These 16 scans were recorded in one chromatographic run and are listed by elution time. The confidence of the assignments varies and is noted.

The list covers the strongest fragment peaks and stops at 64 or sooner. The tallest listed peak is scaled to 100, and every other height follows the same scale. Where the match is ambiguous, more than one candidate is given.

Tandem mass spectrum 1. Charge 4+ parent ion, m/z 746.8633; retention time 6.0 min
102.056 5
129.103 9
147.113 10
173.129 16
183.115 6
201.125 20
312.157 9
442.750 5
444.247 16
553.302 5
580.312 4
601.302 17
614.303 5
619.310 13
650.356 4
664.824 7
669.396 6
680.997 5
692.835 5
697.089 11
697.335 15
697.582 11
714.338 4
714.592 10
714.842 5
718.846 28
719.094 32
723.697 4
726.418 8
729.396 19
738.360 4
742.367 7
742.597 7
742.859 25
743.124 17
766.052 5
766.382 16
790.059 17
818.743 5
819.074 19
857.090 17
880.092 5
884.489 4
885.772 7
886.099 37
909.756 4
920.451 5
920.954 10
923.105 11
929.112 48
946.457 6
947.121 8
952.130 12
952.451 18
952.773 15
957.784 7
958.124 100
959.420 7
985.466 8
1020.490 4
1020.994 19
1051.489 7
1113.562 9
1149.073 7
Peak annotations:
147.113 → y1+ +K
444.247 → y4+ +PAE
669.396 → y6+ +PK
726.418 → y7+ +G
884.489 → y9+ +SA
442.750 → y9++
920.451 → y19++
1020.490 → y21++ +AE
742.367 → y23+++ +GK
766.052 → y24+++ +A
818.743 → y26+++ +SA
885.772 → y28+++ +SN
957.784 → y30+++ +SE
201.125 → b2+ +IS
880.092 → b28+++
129.103 → y1-H2O+
183.115 → b2-H2O+
312.157 → b3-H2O+
664.824 → b15-H2O++
742.859 → b16-H2O++
173.129 → a2+
742.597 → parent-NH3++++
102.056 → Imm-E
920.954 → y19++ isotope
Best candidate: ISESNSAAGKAEGSGRPAEDGESAGPKPAEK, probability 90%
PTMs: none | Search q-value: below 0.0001 | Precursor neutral mass: 2983.424 Da

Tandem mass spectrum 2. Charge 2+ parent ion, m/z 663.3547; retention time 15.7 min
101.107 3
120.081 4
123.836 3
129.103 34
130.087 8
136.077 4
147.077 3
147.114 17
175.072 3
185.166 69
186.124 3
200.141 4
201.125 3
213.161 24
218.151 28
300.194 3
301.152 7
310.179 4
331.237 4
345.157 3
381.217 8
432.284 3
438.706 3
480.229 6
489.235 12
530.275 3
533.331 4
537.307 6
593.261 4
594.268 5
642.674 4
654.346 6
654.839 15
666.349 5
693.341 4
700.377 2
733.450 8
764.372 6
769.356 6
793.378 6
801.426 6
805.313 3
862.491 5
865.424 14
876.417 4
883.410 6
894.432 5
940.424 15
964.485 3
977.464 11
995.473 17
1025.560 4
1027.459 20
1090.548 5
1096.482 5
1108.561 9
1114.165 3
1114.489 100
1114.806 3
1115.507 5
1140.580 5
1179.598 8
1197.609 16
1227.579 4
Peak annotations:
147.114 → y1+ +K
218.151 → y2+ +A
331.237 → y3+ +I
432.284 → y4+ +T
533.331 → y5+ +T
733.450 → y7+ +SI
862.491 → y8+ +E
1025.560 → y9+ +Y
1140.580 → y10+ +D
1197.609 → y11+ +G
186.124 → b2+ +KG
301.152 → b3+ +D
593.261 → b5+ +YE
793.378 → b7+ +SI
894.432 → b8+ +T
995.473 → b9+ +T
1108.561 → b10+ +I
1179.598 → b11+ +A
129.103 → y1-H2O+
130.087 → y1-NH3+
200.141 → y2-H2O+
201.125 → y2-NH3+
876.417 → b8-H2O+
438.706 → b8-H2O++
977.464 → b9-H2O+
489.235 → b9-H2O++
1090.548 → b10-H2O+
101.107 → a1+
654.346 → parent-H2O++
654.839 → parent-NH3++
136.077 → Imm-Y
Best candidate: KGDYESITTIAK, probability 99%
PTMs: none | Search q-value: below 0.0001 | Precursor neutral mass: 1324.695 Da
Likely also present: FGGTVTAVSM(ox)GGAR (2+, m/z 663.83): y6+ 594.268, y7+ 693.341, y8+ 764.372, y9+ 865.424

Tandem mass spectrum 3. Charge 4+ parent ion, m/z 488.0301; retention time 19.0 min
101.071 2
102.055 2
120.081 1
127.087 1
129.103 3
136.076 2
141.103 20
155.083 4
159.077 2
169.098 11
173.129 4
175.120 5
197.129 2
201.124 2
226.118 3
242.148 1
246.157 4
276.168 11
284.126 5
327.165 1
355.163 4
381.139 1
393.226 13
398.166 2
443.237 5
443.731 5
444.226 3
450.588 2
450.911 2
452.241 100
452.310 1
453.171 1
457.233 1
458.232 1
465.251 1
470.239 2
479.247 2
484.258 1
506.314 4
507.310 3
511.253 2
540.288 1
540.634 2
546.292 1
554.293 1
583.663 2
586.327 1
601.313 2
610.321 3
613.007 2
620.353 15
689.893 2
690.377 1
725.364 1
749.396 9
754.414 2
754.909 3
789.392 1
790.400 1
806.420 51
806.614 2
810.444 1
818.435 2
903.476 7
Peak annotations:
610.321 → y5+
725.364 → y6+ +D
484.258 → y8++ +NK
689.893 → y12++
754.414 → y13++ +E
818.435 → y14++ +Q
583.663 → y15+++ +L
201.124 → b2+ +LS
129.103 → y1-H2O+
173.129 → a2+
101.071 → Imm-Q
102.055 → Imm-E
136.076 → Imm-Y
754.909 → y13++ isotope
Best candidate: LSLQELGLKNKDSYGRK, probability 90%
PTMs: none | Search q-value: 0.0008 | Precursor neutral mass: 1948.091 Da
Likely also present: APGENIFAR (2+, m/z 487.76): b2+ 169.098, y1+ 175.120, b3+ 226.118, y2+ 246.157, b4+ 355.163, y3+ 393.226, y5+ 620.353, y6+ 749.396, y7+ 806.420

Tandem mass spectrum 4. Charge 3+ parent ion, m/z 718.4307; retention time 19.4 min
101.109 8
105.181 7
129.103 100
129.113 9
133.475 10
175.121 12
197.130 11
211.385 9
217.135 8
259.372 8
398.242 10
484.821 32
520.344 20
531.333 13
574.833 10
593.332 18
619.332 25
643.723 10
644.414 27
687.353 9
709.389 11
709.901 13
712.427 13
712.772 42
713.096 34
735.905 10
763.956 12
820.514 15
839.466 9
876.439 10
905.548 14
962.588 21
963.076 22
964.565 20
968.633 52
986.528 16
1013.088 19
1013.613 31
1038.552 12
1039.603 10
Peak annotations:
175.121 → y1+ +R
531.333 → y5+
644.414 → y6+ +L
968.633 → y9+ +PVK
484.821 → y9++
520.344 → y10++ +A
763.956 → y14++
905.548 → y17++ +GLL
962.588 → y18++ +N
1013.088 → y19++ +T
986.528 → b9+
593.332 → b11++ +KA
839.466 → b8-H2O+
101.109 → a1+
712.427 → parent-H2O+++
398.242 → internal NGLL
Best candidate: KTNGLLTEEKAPVKLVTVGR, probability 90%
PTMs: none | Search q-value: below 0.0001 | Precursor neutral mass: 2152.270 Da

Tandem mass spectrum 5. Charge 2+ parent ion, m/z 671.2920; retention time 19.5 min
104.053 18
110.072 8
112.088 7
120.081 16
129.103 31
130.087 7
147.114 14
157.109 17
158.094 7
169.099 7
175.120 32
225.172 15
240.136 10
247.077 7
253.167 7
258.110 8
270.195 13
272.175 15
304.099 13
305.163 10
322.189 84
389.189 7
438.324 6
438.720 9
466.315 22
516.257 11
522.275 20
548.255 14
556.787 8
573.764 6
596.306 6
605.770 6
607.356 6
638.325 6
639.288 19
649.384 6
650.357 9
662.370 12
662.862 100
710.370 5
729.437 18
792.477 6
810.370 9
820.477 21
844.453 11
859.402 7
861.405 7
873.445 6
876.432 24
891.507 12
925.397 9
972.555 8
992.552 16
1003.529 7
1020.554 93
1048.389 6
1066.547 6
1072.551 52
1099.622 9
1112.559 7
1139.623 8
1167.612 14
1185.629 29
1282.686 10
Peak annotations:
147.114 → y1+ +K
810.370 → y6+
925.397 → y7+ +D
548.255 → y9++ +GL
605.770 → y10++ +D
247.077 → b2+ +MD
304.099 → b3+ +G
1048.389 → b9+
129.103 → y1-H2O+
130.087 → y1-NH3+
861.405 → y7-CH4SO+
516.257 → y9-CH4SO++
639.288 → parent-CH4SO++
104.053 → Imm-M
110.072 → Imm-H
120.081 → Imm-F
Best candidate: MDGLDHTM(ox)MFK, probability 45%; or MDGLDHTMM(ox)FK, probability 45%
Precursor neutral mass: 1340.569 Da
Likely also present: RLPVPQEAEFR (2+, m/z 671.37): y1+ 175.120, b2+ 270.195, y2+ 322.189, b4+ 466.315, y4+ 522.275, b7+ 820.477, y7+ 876.432, b8+ 891.507, b9+ 1020.554, y9+ 1072.551, y10+ 1185.629

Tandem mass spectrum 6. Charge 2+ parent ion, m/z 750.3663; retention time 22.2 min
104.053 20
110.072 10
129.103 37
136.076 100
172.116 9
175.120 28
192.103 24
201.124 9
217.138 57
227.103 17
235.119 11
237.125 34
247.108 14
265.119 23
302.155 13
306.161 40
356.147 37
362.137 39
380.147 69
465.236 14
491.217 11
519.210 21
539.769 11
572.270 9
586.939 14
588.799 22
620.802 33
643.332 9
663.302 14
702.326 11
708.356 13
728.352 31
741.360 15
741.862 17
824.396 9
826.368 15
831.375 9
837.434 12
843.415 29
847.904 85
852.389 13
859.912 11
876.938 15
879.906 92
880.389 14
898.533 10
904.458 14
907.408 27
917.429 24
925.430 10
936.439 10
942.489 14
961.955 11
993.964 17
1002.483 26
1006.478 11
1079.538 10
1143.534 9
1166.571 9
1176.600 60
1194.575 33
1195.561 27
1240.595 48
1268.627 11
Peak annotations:
175.120 → y1+ +R
306.161 → y2+ +M
663.302 → y5+ +PME
826.368 → y6+ +Y
925.430 → y7+ +V
837.434 → b7+
1194.575 → b10+ +PME
1195.561 → y9-NH3+
1166.571 → a10+
741.360 → parent-H2O++
741.862 → parent-NH3++
104.053 → Imm-M
136.076 → Imm-Y
Best candidate: TSVMRVYPMEMR, probability 90%
PTMs: none | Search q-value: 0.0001 | Precursor neutral mass: 1498.718 Da

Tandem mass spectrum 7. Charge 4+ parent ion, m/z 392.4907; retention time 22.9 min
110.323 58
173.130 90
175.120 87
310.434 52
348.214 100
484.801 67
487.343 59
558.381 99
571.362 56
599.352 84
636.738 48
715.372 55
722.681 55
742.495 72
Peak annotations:
175.120 → y1+ +R
487.343 → y4+ +LAK
558.381 → y5+ +A
742.495 → y7+ +AL
484.801 → y9++ +PE
599.352 → b5+
173.130 → a2+
571.362 → a5+
Best candidate: SLRLEPEALALAKR, probability 90%
PTMs: none | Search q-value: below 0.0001 | Precursor neutral mass: 1565.934 Da

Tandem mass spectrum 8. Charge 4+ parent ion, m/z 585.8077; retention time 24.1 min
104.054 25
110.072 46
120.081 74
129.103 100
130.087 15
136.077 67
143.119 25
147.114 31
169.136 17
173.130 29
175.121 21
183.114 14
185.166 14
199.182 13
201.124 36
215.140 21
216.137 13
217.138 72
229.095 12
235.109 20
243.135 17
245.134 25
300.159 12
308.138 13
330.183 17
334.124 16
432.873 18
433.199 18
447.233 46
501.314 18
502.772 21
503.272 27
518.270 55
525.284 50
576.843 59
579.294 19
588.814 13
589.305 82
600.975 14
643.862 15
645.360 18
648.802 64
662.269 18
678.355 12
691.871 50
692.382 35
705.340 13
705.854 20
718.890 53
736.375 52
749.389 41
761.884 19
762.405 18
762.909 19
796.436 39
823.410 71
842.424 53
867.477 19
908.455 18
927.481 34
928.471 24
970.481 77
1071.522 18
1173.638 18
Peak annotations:
175.121 → y1+ +R
501.314 → y4+ +TPK
691.871 → y12++
749.389 → y13++ +D
842.424 → y15++ +GE
927.481 → y17++ +GI
245.134 → b2+ +MI
300.159 → y5-NH3++
576.843 → y10-H2O++
217.138 → a2+
104.054 → Imm-M
Best candidate: MILEGIGEDPDREGLVDTPKR, probability 90%
PTMs: none | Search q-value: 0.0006 | Precursor neutral mass: 2339.202 Da

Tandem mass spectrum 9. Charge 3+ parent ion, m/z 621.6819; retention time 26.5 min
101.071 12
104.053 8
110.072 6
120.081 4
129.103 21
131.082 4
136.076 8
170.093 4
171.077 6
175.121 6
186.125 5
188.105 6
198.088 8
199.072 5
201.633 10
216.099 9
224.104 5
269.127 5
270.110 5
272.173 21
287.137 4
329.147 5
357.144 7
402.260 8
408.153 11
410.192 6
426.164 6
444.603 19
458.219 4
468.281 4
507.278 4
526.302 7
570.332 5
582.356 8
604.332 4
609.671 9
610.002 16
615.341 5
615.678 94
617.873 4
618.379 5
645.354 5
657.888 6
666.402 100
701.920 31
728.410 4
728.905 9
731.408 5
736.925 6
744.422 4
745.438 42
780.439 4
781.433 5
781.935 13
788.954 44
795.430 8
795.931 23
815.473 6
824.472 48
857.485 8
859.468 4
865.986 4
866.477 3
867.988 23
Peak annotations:
175.121 → y1+ +R
402.260 → y3+ +RA
201.633 → y3++
582.356 → y10++
617.873 → y11++ +A
666.402 → y12++ +P
701.920 → y13++ +A
745.438 → y14++ +S
788.954 → y15++ +S
526.302 → y15+++
824.472 → y16++ +A
867.988 → y17++ +S
216.099 → b2+ +QS
287.137 → b3+ +A
657.888 → y12-NH3++
736.925 → y14-NH3++
780.439 → y15-NH3++
815.473 → y16-H2O++
859.468 → y17-NH3++
198.088 → b2-H2O+
199.072 → b2-NH3+
269.127 → b3-H2O+
270.110 → b3-NH3+
357.144 → b4-NH3+
410.192 → b9-H2O++
101.071 → a1+
188.105 → a2+
615.678 → parent-H2O+++
110.072 → Imm-H
618.379 → y11++ isotope
Best candidate: QSASSAPAHLLAVIDRAR, probability 99%
PTMs: none | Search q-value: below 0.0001 | Precursor neutral mass: 1862.024 Da

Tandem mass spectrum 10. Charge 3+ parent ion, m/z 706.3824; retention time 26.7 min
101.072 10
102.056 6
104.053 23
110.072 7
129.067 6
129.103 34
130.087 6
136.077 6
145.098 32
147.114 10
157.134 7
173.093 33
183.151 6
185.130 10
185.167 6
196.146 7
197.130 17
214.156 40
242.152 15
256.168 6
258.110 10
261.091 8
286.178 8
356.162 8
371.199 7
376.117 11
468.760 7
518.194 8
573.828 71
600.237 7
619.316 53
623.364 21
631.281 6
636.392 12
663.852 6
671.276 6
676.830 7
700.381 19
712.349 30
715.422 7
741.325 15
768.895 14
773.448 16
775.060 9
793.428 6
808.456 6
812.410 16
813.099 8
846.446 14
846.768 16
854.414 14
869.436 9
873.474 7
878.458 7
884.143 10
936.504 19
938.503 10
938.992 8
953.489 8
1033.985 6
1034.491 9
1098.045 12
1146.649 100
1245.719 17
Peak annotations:
636.392 → y5+
773.448 → y6+ +H
936.504 → y7+ +Y
468.760 → y7++
1146.649 → y9+ +PI
573.828 → y9++
1245.719 → y10+ +V
623.364 → y10++
715.422 → y12++ +AI
808.456 → y14++ +DA
938.503 → y16++ +ME
242.152 → b2+ +QI
356.162 → b3-NH3+
600.237 → b5-NH3+
671.276 → b6-NH3+
741.325 → b7-H2O+
854.414 → b8-H2O+
953.489 → b9-H2O+
101.072 → a1+
214.156 → a2+
700.381 → parent-H2O+++
157.134 → internal AI-CO
185.130 → internal AI
197.130 → internal VP
256.168 → internal AAI
258.110 → internal DAA
261.091 → internal ME
376.117 → internal MED
102.056 → Imm-E
104.053 → Imm-M
110.072 → Imm-H
136.077 → Imm-Y
Best candidate: QIMEDAAIVPIYHSKVFR, probability 90%
PTMs: none | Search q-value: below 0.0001 | Precursor neutral mass: 2116.125 Da

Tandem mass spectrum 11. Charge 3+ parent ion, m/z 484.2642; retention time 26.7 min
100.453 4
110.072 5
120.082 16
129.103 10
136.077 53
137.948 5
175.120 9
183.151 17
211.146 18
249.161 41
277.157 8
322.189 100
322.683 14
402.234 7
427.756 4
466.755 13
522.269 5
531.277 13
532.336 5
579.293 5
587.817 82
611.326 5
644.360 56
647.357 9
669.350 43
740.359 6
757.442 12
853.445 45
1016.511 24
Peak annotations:
175.120 → y1+ +R
322.189 → y2+ +F
647.357 → y5+ +PLD
402.234 → y6++ +R
466.755 → y7++ +E
531.277 → y8++ +E
587.817 → y9++ +L
669.350 → y10++ +Y
277.157 → b2+ +LY
522.269 → y8-H2O++
249.161 → a2+
183.151 → internal PL-CO
211.146 → internal PL
120.082 → Imm-F
136.077 → Imm-Y
Best candidate: LYLEERPLDFR, probability 99%
PTMs: none | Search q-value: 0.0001 | Precursor neutral mass: 1449.771 Da

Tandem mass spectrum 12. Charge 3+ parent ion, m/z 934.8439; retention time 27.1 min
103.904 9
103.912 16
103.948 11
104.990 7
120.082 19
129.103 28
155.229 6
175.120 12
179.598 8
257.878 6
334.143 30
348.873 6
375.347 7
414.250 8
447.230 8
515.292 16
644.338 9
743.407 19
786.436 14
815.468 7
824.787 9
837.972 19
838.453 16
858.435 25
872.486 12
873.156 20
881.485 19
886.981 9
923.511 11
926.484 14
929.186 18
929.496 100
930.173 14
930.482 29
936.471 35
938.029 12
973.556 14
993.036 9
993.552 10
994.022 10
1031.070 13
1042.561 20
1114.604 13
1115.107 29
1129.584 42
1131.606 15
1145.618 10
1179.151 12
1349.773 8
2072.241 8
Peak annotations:
175.120 → y1+ +R
414.250 → y4+ +PAA
515.292 → y5+ +T
644.338 → y6+ +E
743.407 → y7+ +V
858.435 → y8+ +D
1042.561 → y10+ +LA
1129.584 → y11+ +S
786.436 → y15++
993.036 → y19++
1114.604 → y21++ +DK
334.143 → b3+ +ADF
447.230 → b4+ +L
872.486 → b16-NH3++
120.082 → Imm-F
1115.107 → y21++ isotope
Best candidate: ADFLKDKVNTVLSNKSLADVETPAAR, probability 99%
PTMs: none | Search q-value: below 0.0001 | Precursor neutral mass: 2801.510 Da

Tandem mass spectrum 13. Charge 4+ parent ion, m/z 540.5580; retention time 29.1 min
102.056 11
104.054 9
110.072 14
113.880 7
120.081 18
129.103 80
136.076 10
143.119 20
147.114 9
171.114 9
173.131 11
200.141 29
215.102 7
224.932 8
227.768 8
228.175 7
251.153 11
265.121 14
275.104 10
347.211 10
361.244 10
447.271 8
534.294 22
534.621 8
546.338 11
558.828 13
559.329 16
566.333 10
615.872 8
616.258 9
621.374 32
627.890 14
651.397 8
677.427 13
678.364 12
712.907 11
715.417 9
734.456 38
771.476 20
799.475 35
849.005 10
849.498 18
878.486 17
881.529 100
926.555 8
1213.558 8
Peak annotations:
147.114 → y1+ +K
771.476 → y7+
627.890 → y11++
677.427 → y12++ +V
799.475 → y14++ +DE
849.005 → y15++ +V
566.333 → y15+++
129.103 → y1-H2O+
275.104 → b2-H2O+
102.056 → a1+
265.121 → a2+
136.076 → Imm-Y
Best candidate: EYGLVDEVIEKIPVKDGKK, probability 90%
PTMs: none | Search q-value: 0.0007 | Precursor neutral mass: 2158.203 Da
Likely also present: AKFLFVLSR (2+, m/z 540.84): b2+ 200.141, b3+ 347.211, y5+ 621.374, y6+ 734.456, y7+ 881.529

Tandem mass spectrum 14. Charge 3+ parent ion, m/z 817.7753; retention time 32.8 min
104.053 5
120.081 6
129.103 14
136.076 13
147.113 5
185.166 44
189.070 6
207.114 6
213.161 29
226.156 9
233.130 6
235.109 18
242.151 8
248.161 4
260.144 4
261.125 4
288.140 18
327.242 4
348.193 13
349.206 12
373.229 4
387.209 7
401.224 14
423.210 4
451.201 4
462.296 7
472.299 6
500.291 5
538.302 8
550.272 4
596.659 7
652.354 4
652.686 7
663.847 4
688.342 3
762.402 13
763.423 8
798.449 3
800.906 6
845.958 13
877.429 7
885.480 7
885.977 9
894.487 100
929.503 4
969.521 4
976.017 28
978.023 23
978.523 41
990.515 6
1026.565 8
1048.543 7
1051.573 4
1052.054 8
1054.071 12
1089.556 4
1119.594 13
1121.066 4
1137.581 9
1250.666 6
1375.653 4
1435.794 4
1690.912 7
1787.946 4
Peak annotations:
147.113 → y1+ +K
248.161 → y2+ +T
349.206 → y3+ +T
462.296 → y4+ +I
762.402 → y7+ +GQD
877.429 → y8+ +D
990.515 → y9+ +L
1137.581 → y10+ +F
1250.666 → y11+ +I
1435.794 → y13+ +GK
1690.912 → y16+ +PSA
845.958 → y16++
1787.946 → y17+ +P
894.487 → y17++
976.017 → y18++ +Y
1054.071 → y20++ +GV
1119.594 → y21++ +M
213.161 → b2+ +VI
401.224 → b4+ +MG
500.291 → b5+ +V
1051.573 → b20++
129.103 → y1-H2O+
885.480 → y17-H2O++
885.977 → y17-NH3++
185.166 → a2+
373.229 → a4+
472.299 → a5+
189.070 → internal MG
233.130 → internal YP-CO
261.125 → internal YP
288.140 → internal MGV
451.201 → internal MGVY
538.302 → internal PPSAGK
104.053 → Imm-M
120.081 → Imm-F
136.076 → Imm-Y
Best candidate: VIMGVYPPSAGKIFLDGQDITTK picked at isotope +1, probability 90%
PTMs: none | Precursor neutral mass: 2450.304 Da (M+1 peak)

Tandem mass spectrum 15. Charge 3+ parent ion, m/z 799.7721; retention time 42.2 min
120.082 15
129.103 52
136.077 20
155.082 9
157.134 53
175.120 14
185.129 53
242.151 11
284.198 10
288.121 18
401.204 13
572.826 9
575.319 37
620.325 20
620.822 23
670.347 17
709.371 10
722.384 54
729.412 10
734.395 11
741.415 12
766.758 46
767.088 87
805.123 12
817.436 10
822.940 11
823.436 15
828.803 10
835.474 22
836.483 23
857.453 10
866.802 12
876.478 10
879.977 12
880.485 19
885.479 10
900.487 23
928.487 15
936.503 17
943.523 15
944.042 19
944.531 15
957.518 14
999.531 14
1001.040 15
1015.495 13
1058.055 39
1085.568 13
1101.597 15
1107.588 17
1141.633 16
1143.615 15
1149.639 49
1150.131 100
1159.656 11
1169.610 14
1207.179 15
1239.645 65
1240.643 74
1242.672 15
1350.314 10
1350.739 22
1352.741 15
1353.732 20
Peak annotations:
175.120 → y1+ +R
575.319 → y5+
722.384 → y6+ +F
835.474 → y7+ +L
1085.568 → y9+ +SY
1239.645 → y11+ +PG
620.325 → y11++
185.129 → b2+ +AL
284.198 → b3+ +V
1141.633 → b10-NH3+
157.134 → a2+
401.204 → internal SEIA
120.082 → Imm-F
136.077 → Imm-Y
620.822 → y11++ isotope
836.483 → y7+ isotope
1240.643 → y11+ isotope
Best candidate: ALVNENYLKLPGSYLFSEIAR, probability 90%
PTMs: none | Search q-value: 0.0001 | Precursor neutral mass: 2396.294 Da

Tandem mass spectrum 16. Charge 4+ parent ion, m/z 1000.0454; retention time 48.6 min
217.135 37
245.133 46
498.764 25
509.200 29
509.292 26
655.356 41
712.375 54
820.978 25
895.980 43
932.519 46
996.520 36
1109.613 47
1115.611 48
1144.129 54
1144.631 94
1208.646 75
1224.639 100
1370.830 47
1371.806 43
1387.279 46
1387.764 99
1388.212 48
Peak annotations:
1370.830 → y13+
895.980 → y17++
1115.611 → y22++
1144.129 → y23++ +G
1208.646 → y24++ +E
655.356 → b6+
712.375 → b7+ +G
996.520 → b10+ +VQG
498.764 → b10++
1109.613 → b11+ +L
1224.639 → b12+ +D
1144.631 → y23++ isotope
Best candidate: RAAQEVGVQGLDPFLEGPTAVAFSADPVAPAKILSEFAK, probability 90%
PTMs: none | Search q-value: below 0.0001 | Precursor neutral mass: 3996.152 Da

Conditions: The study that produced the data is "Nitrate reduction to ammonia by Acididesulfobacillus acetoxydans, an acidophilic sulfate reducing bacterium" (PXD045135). The sample derives from Acididesulfobacillus acetoxydans. The enzyme used for digestion was trypsin. For these measurements the instrument was Orbitrap Exploris 480 and fragmentation was done by HCD.